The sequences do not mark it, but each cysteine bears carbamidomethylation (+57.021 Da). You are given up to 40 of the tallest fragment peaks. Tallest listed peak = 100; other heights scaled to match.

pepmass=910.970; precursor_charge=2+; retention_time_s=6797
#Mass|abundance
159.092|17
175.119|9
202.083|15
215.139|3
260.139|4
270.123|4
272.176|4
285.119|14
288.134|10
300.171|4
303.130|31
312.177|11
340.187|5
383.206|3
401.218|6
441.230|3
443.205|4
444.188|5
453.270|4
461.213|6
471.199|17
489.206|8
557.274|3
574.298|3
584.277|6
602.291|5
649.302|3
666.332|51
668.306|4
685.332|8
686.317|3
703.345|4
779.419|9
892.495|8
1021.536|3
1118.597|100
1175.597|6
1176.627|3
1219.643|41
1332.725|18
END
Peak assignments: y1 +R at 175.12, y2 +H at 312.18, y5 +PQE at 666.33, y6 +I at 779.42, y7 +L at 892.50, y8 +E at 1021.54, y9 +P at 1118.60, y10 +T at 1219.64, y11 +L at 1332.73, b2 +SN at 202.08, b3 +T at 303.13, b4 +W at 489.21, b5 +L at 602.29, b6 +T at 703.35, y5-NH3 at 649.30, b3-H2O at 285.12, b4-H2O at 471.20, b5-H2O at 584.28, b6-H2O at 685.33, b6-NH3 at 686.32, a4 at 461.21, a5 at 574.30, int. LT at 215.14, int. TW-CO at 260.14, int. TW-H2O at 270.12, int. WL-CO at 272.18, int. TW at 288.13, int. WL at 300.17, int. PEL at 340.19, int. TWL-H2O at 383.21, int. TWL at 401.22, int. PELI at 453.27, imm W at 159.09
Best hit: SNTWLTPELIPQEHR (high, 99%)
Mods: none; Chemical formula: C81H125N23O25; Matched intensity: 94%; Backbone bonds with an ion: 11 of 14; Source protein: Uncharacterized protein (LtaPh_3618400, A0A640KW77); Position in protein: 119-133; Residues whose order the peaks leave open: S1-N2, P11-E13

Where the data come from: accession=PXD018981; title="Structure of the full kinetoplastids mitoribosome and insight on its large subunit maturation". Species in the dataset: Leishmania tarentolae and Trypanosoma cruzi cruzi. Proteins were proteolysed with trypsin. Note that the data were acquired on Q Exactive with HCD fragmentation.